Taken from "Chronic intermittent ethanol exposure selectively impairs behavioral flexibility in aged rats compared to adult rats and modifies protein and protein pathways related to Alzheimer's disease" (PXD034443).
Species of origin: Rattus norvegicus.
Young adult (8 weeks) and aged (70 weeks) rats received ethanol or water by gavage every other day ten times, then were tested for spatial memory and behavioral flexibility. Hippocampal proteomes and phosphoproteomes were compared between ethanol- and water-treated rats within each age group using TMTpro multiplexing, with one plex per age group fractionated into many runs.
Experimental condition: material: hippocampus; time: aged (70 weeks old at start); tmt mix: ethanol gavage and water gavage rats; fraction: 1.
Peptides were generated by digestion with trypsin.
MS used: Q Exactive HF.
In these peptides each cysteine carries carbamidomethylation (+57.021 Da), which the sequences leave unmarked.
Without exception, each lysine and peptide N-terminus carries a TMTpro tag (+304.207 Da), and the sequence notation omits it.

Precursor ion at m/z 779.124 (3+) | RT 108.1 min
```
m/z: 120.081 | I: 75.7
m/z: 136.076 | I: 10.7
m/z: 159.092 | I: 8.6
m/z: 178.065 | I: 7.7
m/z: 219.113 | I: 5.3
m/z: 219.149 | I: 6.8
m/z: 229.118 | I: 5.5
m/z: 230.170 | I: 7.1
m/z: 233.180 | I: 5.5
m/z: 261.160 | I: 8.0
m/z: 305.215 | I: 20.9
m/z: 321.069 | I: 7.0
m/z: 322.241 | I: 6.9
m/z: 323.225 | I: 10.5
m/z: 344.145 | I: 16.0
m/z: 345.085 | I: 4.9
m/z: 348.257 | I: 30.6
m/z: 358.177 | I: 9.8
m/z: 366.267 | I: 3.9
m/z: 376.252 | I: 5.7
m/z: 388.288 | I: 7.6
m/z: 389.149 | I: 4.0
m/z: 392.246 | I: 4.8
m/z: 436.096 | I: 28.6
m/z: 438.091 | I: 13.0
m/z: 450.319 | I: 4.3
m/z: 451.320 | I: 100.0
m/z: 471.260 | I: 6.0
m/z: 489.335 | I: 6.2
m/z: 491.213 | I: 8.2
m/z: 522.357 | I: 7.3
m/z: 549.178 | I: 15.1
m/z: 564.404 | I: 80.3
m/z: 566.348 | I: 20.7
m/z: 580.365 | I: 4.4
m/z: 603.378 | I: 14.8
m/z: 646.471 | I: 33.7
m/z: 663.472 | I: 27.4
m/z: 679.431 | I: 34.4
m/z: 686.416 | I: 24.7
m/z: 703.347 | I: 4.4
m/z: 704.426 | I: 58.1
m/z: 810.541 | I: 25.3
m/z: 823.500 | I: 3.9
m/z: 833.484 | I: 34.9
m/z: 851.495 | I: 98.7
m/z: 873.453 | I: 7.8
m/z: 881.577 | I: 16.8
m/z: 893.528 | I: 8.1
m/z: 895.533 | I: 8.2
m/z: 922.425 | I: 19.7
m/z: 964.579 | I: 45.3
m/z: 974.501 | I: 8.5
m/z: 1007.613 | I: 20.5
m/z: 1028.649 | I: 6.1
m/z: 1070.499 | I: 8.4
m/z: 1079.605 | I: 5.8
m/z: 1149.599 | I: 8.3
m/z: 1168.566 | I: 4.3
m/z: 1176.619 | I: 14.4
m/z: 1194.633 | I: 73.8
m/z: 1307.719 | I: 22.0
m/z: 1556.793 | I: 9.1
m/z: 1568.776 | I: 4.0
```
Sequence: ALNTFIDDLFAFVIK
Confidence: very high
Modifications: only the fixed ones
Theoretical neutral mass: 2334.3485 Da
Intensity explained: 68%
Bond coverage: 14 of 14
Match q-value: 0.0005
Taxon: Rattus norvegicus
Peak assignments:
- immonium F, 120.081
- FA internal, 219.113
- ID internal, 229.118
- FI internal, 261.160
- cleaved tag, 305.215
- IDD internal, 344.145
- a1, 348.257
- b1, 376.252
- y1, 451.320
- b2, 489.335
- FIDD internal, 491.213
- y2, 564.404
- b3, 603.378
- y3, 663.472
- b4-H2O, 686.416
- b4, 704.426
- y4, 810.541
- a5, 823.500
- b5-H2O, 833.484
- b5, 851.495
- y5, 881.577
- b6, 964.579
- y6, 1028.649
- b7, 1079.605
- b8-H2O, 1176.619
- b8, 1194.633
- b9, 1307.719